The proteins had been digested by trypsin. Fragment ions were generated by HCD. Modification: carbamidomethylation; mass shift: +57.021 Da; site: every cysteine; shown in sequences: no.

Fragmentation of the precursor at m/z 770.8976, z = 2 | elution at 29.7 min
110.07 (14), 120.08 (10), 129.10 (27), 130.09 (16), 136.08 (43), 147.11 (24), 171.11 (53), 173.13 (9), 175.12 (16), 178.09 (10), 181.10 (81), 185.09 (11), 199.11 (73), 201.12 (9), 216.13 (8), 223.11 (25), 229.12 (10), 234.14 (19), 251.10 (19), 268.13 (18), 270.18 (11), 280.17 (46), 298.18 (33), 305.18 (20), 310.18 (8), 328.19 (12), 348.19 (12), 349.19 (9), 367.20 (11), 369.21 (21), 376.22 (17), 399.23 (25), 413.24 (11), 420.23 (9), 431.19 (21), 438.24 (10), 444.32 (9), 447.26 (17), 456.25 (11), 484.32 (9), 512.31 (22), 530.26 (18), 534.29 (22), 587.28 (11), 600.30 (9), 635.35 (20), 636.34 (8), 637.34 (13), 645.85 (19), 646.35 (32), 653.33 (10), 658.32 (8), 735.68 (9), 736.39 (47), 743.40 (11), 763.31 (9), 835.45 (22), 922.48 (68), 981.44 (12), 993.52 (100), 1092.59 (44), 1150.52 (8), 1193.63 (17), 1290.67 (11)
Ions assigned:
147.11 → y1 +K
234.14 → y2 +S
305.18 → y3 +A
376.22 → y4 +A
447.26 → y5 +A
534.29 → y6 +S
736.39 → y8 +TT
835.45 → y9 +V
922.48 → y10 +S
993.52 → y11 +A
1092.59 → y12 +V
1193.63 → y13 +T
645.85 → y14²⁺ +P
251.10 → b2 +YS
129.10 → y1-H2O
130.09 → y1-NH3
216.13 → y2-H2O
637.34 → y14-NH3²⁺
431.19 → b4-H2O
530.26 → b5-H2O
223.11 → a2
171.11 → VA internal
173.13 → TV-CO internal
181.10 → PT-H2O internal
185.09 → SP internal
199.11 → PT internal
201.12 → TV internal
280.17 → PTV-H2O internal
298.18 → PTV internal
369.21 → PTVA internal
456.25 → PTVAS internal
136.08 → Y immonium
Candidates:
* YSPTVASVTTSAAASK 0.99
Mods: none | Chemical formula: C66H109N17O25 | Share of listed intensity explained: 71% | Bonds covered: 13 of 15 | Neutral mass: 1539.781 Da | Stretches of unproven order: Y1-S2